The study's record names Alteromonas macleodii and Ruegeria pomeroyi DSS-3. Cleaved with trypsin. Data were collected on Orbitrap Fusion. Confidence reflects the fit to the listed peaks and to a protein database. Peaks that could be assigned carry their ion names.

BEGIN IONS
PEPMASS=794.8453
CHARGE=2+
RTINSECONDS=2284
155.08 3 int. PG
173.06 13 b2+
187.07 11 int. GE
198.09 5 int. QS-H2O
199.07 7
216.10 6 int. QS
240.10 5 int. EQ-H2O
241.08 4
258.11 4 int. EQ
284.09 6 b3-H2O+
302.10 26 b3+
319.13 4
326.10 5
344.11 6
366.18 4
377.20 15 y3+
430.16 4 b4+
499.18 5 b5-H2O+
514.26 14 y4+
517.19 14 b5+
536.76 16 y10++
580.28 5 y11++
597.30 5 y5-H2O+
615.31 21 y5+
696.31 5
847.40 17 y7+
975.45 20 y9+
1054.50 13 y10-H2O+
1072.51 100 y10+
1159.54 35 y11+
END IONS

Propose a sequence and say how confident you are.
DGEQSPGATMTHTEK (confidence 0.99)

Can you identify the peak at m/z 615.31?
The signal at m/z 615.31 is annotated y5+: the last 5 residues (THTEK), charge 1+.

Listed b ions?
b2, b3, b4 and b5.

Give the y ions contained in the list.
y3, y4, y5, y7, y9, y10 and y11.

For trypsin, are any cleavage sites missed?
Missed sites: 0.